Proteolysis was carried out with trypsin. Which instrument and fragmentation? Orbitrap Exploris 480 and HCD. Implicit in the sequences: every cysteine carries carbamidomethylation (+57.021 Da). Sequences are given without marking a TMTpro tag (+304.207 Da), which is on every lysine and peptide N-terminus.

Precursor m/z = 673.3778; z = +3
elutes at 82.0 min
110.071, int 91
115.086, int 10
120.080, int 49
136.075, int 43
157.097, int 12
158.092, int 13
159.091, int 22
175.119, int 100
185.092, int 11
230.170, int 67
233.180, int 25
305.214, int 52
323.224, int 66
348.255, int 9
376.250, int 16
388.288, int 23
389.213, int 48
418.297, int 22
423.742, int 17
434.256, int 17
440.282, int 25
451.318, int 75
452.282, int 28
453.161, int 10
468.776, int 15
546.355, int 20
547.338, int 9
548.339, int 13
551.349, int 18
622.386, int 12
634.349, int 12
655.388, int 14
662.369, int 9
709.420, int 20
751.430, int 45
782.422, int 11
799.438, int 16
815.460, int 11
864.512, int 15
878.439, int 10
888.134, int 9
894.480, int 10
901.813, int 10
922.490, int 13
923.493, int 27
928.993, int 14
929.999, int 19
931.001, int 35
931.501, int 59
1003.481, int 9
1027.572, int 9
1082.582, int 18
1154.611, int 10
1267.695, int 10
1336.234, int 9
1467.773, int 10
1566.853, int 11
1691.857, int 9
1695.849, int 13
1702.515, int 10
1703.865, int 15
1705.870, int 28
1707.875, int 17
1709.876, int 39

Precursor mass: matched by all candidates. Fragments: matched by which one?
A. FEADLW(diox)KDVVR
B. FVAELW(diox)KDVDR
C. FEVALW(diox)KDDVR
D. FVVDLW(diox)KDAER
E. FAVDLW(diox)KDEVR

B fits best.

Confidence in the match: strong
Labelled peaks:
- 175.12: y1
- 305.21: intact tag
- 120.08: F immonium
- 389.21: y3
- 751.43: b4
- 452.28: b1
- 159.09: W immonium
- 1082.58: b6
- 551.35: b2
- 468.78: y5 2+
- 864.51: b5
- 158.09: y1-NH3
- 622.39: b3
- 634.35: y7 2+
- 1566.85: y10
- 815.46: b8 2+
- 1154.61: y6
- 1267.70: y7
- 1467.77: y9